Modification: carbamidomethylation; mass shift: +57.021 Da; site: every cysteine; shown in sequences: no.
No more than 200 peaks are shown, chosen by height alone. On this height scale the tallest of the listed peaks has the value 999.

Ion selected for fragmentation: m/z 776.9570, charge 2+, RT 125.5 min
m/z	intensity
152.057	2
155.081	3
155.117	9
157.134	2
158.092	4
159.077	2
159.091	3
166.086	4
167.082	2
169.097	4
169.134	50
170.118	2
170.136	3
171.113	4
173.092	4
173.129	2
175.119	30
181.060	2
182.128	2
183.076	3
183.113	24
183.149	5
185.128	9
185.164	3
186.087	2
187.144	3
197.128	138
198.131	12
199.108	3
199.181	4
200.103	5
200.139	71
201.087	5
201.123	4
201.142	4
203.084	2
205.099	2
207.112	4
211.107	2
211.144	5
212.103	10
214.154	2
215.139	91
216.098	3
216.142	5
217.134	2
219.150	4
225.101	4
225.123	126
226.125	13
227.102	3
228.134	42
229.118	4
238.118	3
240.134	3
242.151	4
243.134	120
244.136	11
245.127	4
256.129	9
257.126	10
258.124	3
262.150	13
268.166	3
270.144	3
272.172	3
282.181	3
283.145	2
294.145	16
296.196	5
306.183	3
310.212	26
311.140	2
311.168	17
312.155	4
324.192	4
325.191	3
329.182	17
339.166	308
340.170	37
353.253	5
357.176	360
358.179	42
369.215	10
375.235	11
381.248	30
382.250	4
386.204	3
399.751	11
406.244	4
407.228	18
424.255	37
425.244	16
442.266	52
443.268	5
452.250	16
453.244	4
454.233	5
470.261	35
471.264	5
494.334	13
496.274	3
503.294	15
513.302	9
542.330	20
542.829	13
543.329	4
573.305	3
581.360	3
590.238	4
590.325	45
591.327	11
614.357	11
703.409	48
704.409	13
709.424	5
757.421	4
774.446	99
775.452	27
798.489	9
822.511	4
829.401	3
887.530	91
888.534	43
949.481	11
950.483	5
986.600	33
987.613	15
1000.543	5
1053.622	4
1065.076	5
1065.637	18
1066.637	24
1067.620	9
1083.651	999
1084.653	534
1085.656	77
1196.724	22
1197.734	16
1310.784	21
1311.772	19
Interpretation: ELNIPVIALSQLSR
Assignment confidence: almost certain
Chemical formula: C69H121N19O21 | Precursor mass error: +0.6 ppm | Intensity explained: 89% | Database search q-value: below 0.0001 | Protein match: Replicative DNA helicase (dnaB, Q5LQ41) | Protein positions: 376-389 | Species: Ruegeria pomeroyi | Order not fixed by the main ion series: E1-L2
Peak assignments: internal-IA-CO at 157.134 | y1-NH3+ at 158.092 | internal-PV-CO at 169.134 | internal-PV-CO 13C at 170.136 | internal-LS-CO at 173.129 | y1+ at 175.119 | internal-LS-H2O at 183.113 | internal-IP-CO at 183.149 | internal-IA at 185.128 | internal-PV at 197.128 | internal-PV 13C at 198.131 | internal-LN-CO at 200.139 | internal-LS at 201.123 | internal-LN-CO 13C at 201.142 | internal-IP at 211.144 | internal-QL-CO at 214.154 | a2+ at 215.139 | internal-SQ at 216.098 | a2+ 13C at 216.142 | b2-H2O+ at 225.123 | b2-H2O+ 13C at 226.125 | internal-LN at 228.134 | internal-QL at 242.151 | b2+ at 243.134 | b2+ 13C at 244.136 | y2-NH3+ at 245.127 | y2+ at 262.150 | internal-IPV at 310.212 | a3+ at 329.182 | b3-H2O+ at 339.166 | b3-H2O+ 13C at 340.170 | b3+ at 357.176 | b3+ 13C at 358.179 | y3+ at 375.235 | internal-PVIA at 381.248 | internal-PVIA 13C at 382.250 | internal-NIPV at 424.255 | a4+ at 442.266 | a4+ 13C at 443.268 | b4-H2O+ at 452.250 | b4+ at 470.261 | b4+ 13C at 471.264 | internal-PVIAL at 494.334 | y4+ at 503.294 | y10++ at 542.330 | y10++ 13C at 542.829 | y10++ 13C2 at 543.329 | y5-NH3+ at 573.305 | y5+ at 590.325 | y5+ 13C at 591.327 | y6+ at 703.409 | y6+ 13C at 704.409 | y7-NH3+ at 757.421 | y7+ at 774.446 | y7+ 13C at 775.452 | y8+ at 887.530 | y8+ 13C at 888.534 | y9+ at 986.600 | y10-H2O+ at 1065.637 | y10+ at 1083.651 | y10+ 13C at 1084.653 | y10+ 13C2 at 1085.656 | y12+ at 1310.784

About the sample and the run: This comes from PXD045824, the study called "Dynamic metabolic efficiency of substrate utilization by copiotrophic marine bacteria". Organisms in this study: Alteromonas macleodii and Ruegeria pomeroyi DSS-3. Experimental condition: strain: DSS-3; material: cells; medium: acetate. Proteins were subjected to digestion with trypsin. The instrument was Orbitrap Fusion.